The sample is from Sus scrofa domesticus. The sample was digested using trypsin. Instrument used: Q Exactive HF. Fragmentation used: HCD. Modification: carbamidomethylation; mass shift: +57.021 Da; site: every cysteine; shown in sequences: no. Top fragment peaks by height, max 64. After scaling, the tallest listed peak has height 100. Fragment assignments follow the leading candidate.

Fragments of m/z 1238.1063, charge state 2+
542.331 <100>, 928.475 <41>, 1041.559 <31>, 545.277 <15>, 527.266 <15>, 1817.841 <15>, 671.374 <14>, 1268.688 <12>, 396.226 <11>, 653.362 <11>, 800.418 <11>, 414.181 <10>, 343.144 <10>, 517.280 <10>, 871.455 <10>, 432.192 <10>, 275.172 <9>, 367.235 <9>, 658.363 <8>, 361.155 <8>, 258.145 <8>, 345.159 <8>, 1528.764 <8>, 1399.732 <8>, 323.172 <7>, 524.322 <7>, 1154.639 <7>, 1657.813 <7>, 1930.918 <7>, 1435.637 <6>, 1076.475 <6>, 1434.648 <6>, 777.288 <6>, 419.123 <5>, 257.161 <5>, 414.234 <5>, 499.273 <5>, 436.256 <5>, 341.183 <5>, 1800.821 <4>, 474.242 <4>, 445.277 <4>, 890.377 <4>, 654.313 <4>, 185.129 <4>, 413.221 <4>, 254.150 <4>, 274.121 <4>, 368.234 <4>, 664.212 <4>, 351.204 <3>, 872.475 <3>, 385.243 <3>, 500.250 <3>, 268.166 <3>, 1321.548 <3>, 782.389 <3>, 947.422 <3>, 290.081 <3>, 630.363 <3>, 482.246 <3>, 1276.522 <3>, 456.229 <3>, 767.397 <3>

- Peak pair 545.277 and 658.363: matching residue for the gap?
  The two peaks differ by 113.086; this matches leucine or isoleucine (L/I), residue mass 113.084.

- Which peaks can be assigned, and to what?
  542.331 → y(5)
928.475 → y(9)
1041.559 → y(10)
545.277 → b(5)
527.266 → b(5)-18
1817.841 → y(16)
671.374 → y(6)
1268.688 → y(12)
396.226 → internal PGIQ
653.362 → y(6)-18
800.418 → y(7)
414.181 → b(4)-18
343.144 → internal LCS-18
517.280 → a(5)
871.455 → y(8)
432.192 → b(4)
275.172 → y(2)
658.363 → b(6)
361.155 → internal LCS
258.145 → y(2)-17
345.159 → b(3)
1528.764 → y(14)
1399.732 → y(13)
1154.639 → y(11)
1657.813 → y(15)
1930.918 → y(17)
1076.475 → b(9)
1434.648 → b(12)
419.123 → internal CEE
257.161 → y(2)-18
1800.821 → y(16)-17
474.242 → internal LCSL
445.277 → y(4)
185.129 → b(2)
274.121 → internal LC
268.166 → internal PGI
1321.548 → b(11)
290.081 → internal CE
630.363 → a(6)

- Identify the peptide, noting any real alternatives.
  ALCSLICEEMNILGAEEPGIQK
Match confidence: very high

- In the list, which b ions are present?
  b2, b3, b4, b5, b6, b9, b11 and b12.